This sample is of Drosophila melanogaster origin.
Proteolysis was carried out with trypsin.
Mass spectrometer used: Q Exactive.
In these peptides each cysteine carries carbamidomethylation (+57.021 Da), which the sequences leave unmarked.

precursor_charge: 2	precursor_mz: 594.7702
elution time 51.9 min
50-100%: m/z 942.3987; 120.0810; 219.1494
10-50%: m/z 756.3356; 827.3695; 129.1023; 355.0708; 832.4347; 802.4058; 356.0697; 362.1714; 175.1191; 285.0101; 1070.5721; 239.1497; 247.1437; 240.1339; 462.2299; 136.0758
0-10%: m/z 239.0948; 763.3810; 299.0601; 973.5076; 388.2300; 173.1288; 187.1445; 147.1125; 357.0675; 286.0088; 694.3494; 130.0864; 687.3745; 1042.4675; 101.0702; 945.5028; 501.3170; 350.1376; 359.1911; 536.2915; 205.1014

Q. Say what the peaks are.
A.
- y1, 175.1191
- y4, 462.2299
- y6, 756.3356
- y7, 827.3695
- y8, 942.3987
- b2, 247.1437
- b3, 362.1714
- a2, 219.1494
- int(DAY), 350.1376
- immonium F, 120.0810
- immonium Y, 136.0758

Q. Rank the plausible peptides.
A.
1) FVDAYMSAER, 99%

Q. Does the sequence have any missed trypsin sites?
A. There are none.

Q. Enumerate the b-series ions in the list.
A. b2 and b3.

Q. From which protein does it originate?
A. AT09290p (Rsbp15, Q9VGC1), residues 156 to 165.